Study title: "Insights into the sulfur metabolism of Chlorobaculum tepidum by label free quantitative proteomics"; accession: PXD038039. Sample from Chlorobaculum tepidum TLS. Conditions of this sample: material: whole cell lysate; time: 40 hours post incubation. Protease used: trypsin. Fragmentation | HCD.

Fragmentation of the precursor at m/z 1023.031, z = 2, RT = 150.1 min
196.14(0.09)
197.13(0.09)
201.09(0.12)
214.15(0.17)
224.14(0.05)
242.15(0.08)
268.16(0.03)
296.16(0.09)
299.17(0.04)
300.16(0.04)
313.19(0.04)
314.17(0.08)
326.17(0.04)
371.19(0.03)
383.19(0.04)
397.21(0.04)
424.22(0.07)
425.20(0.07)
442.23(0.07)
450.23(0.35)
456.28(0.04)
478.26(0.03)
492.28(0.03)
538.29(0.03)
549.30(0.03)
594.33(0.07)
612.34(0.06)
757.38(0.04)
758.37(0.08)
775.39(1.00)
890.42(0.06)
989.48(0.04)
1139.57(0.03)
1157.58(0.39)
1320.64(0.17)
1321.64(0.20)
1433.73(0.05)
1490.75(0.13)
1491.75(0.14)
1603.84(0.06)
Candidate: QIAELGIYPAVDPLDSTSR - high
Chemical formula: C90H145N23O31 | Calculated mass: 2044.0477 Da | Intensity explained: 90% | Backbone bonds with an ion: 10 of 18 | Protein match: ATP synthase subunit beta 2 (atpD2, Q8KAC9) | Taxon: Chlorobaculum tepidum
Labelled peaks:
ion	m/z
internal-AE	201.09
a2	214.15
b2-H2O	224.14
b2	242.15
internal-PAV	268.16
b3-NH3	296.16
internal-ELG	300.16
b3	313.19
internal-IAE	314.17
internal-DPL	326.17
internal-AELG	371.19
internal-PAVD	383.19
b4-H2O	424.22
b4-NH3	425.20
b4	442.23
y4	450.23
b5-NH3	538.29
b6-H2O	594.33
b6	612.34
y7-H2O	757.38
y7-NH3	758.37
y7	775.39
y8	890.42
y11-H2O	1139.57
y11	1157.58
y12	1320.64
y12 M+1	1321.64
y13	1433.73
y14	1490.75
y14 M+1	1491.75
y15	1603.84